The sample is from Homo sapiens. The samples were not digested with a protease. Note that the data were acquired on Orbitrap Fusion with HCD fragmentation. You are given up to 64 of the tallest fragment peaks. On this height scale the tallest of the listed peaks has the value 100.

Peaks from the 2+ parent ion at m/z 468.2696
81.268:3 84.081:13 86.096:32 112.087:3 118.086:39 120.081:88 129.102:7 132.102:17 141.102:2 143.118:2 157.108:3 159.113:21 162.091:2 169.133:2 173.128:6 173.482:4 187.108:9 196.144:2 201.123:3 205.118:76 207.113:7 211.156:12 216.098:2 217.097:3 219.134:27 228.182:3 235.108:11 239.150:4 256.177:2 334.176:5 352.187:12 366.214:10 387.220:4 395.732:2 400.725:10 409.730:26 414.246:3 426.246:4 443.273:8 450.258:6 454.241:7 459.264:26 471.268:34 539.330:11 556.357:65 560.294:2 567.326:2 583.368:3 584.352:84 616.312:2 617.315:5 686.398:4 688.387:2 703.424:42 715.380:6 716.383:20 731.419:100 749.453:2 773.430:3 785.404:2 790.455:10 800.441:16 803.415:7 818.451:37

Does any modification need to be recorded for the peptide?
No.

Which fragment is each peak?
118.086 -> y1+ | 205.118 -> y2+ | 352.187 -> y3+ | 256.177 -> b2+ | 414.246 -> b4+ | 471.268 -> b5+ | 584.352 -> b6+ | 731.419 -> b7+ | 366.214 -> b7++ | 818.451 -> b8+ | 409.730 -> b8++ | 187.108 -> y2-H2O+ | 334.176 -> y3-H2O+ | 239.150 -> b2-NH3+ | 454.241 -> b5-NH3+ | 567.326 -> b6-NH3+ | 800.441 -> b8-H2O+ | 400.725 -> b8-H2O++ | 228.182 -> a2+ | 443.273 -> a5+ | 556.357 -> a6+ | 703.424 -> a7+ | 790.455 -> a8+ | 459.264 -> prec-H2O++ | 173.128 -> int(VT-CO) | 201.123 -> int(VT) | 207.113 -> int(FS-CO) | 216.098 -> int(TGG) | 217.097 -> int(FS-H2O) | 235.108 -> int(FS) | 86.096 -> imm(L/I) | 112.087 -> imm(R-NH3) | 120.081 -> imm(F)

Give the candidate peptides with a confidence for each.
RVTGGIFSV
Estimated probability: 99%

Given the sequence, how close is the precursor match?
Theoretical m/z 468.2691; mass error +1.1 ppm.